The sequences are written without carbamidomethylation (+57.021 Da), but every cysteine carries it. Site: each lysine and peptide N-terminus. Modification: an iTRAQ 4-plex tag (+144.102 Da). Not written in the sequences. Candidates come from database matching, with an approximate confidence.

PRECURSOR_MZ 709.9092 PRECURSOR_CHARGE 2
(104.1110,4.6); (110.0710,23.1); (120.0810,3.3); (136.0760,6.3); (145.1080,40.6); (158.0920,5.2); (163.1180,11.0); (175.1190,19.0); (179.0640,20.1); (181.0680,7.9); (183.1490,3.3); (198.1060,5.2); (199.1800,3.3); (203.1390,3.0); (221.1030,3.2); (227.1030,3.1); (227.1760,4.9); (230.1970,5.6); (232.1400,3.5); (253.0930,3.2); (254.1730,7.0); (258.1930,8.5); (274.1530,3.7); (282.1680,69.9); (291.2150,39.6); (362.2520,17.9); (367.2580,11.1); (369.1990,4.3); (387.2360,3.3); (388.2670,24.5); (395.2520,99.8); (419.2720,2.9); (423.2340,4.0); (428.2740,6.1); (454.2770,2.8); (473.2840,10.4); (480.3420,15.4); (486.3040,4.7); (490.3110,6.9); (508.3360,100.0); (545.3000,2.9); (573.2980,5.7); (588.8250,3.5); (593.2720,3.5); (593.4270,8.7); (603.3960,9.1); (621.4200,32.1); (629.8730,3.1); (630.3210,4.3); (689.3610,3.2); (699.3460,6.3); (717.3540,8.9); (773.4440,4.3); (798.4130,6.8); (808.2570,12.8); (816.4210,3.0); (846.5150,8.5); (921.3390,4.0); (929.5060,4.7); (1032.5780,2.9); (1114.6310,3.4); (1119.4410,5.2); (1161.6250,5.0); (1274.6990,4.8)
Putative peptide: IEGEGSVLQAK
Match probability: 99%
Error: +1.3 ppm
Bond coverage: 9 of 10
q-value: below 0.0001
Organism: Mus musculus
Precursor neutral mass: 1417.804 Da
Residues the ladder does not order: G3-E4
Peak annotations:
(104.1110,4.6) (?); (110.0710,23.1) (?); (120.0810,3.3) (?); (136.0760,6.3) (?); (145.1080,40.6) (cleaved tag); (158.0920,5.2) (?); (163.1180,11.0) (?); (175.1190,19.0) (?); (179.0640,20.1) (?); (181.0680,7.9) (?); (183.1490,3.3) (?); (198.1060,5.2) (?); (199.1800,3.3) (?); (203.1390,3.0) (?); (221.1030,3.2) (?); (227.1030,3.1) (?); (227.1760,4.9) (?); (230.1970,5.6) (a1); (232.1400,3.5) (?); (253.0930,3.2) (?); (254.1730,7.0) (?); (258.1930,8.5) (b1); (274.1530,3.7) (?); (282.1680,69.9) (?); (291.2150,39.6) (y1); (362.2520,17.9) (y2); (367.2580,11.1) (?); (369.1990,4.3) (?); (387.2360,3.3) (b2); (388.2670,24.5) (?); (395.2520,99.8) (y6^2); (419.2720,2.9) (?); (423.2340,4.0) (?); (428.2740,6.1) (?); (454.2770,2.8) (?); (473.2840,10.4) (y3-17); (480.3420,15.4) (?); (486.3040,4.7) (?); (490.3110,6.9) (y3); (508.3360,100.0) (?); (545.3000,2.9) (?); (573.2980,5.7) (b4); (588.8250,3.5) (?); (593.2720,3.5) (?); (593.4270,8.7) (?); (603.3960,9.1) (y4); (621.4200,32.1) (?); (629.8730,3.1) (?); (630.3210,4.3) (b5); (689.3610,3.2) (a6); (699.3460,6.3) (b6-18); (717.3540,8.9) (b6); (773.4440,4.3) (?); (798.4130,6.8) (b7-18); (808.2570,12.8) (?); (816.4210,3.0) (b7); (846.5150,8.5) (y7); (921.3390,4.0) (?); (929.5060,4.7) (b8); (1032.5780,2.9) (y9); (1114.6310,3.4) (?); (1119.4410,5.2) (?); (1161.6250,5.0) (y10); (1274.6990,4.8) (?)

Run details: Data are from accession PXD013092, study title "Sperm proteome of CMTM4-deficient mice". The biological source of the sample is Mus musculus. Sample conditions: material: sperm; itraq mix: Cmtm4 knockout and wild type. Proteins were cut into peptides with trypsin. Spectra from Q Exactive.